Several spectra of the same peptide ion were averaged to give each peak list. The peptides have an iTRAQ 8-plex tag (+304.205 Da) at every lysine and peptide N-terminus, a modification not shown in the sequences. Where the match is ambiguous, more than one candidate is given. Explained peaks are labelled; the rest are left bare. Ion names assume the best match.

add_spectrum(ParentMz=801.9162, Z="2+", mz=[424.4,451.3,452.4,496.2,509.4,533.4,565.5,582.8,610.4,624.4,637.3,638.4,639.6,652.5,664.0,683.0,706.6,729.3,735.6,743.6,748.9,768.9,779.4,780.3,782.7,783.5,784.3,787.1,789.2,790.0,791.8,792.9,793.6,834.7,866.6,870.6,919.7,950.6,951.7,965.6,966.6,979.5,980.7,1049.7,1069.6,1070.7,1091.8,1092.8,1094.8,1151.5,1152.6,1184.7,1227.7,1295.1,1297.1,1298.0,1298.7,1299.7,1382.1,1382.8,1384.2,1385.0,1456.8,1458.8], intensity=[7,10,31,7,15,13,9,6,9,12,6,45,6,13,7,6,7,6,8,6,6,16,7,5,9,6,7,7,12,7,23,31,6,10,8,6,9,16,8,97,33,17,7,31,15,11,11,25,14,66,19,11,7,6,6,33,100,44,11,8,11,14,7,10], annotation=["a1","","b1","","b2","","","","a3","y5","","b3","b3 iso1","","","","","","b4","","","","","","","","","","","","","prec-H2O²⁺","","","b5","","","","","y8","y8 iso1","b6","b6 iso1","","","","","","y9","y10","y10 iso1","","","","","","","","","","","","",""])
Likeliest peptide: FGEPMIQGYTR
ID confidence: confident, 99%
PTMs: only the fixed ones
Calculated monoisotopic mass: 1601.8179 Da
Share of listed intensity explained: 41%
From protein: Probable phosphoribosylformylglycinamidine synthase, chloroplastic/mitochondrial (At1g74260, Q9M8D3)
Residues: 481-491
Protein's organism: Arabidopsis thaliana
Residues whose order the peaks leave open: Q7-R11

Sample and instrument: This sample is of Arabidopsis thaliana origin. Fragmentation = CID. The fragment scans are low resolution (about ±0.5 m/z).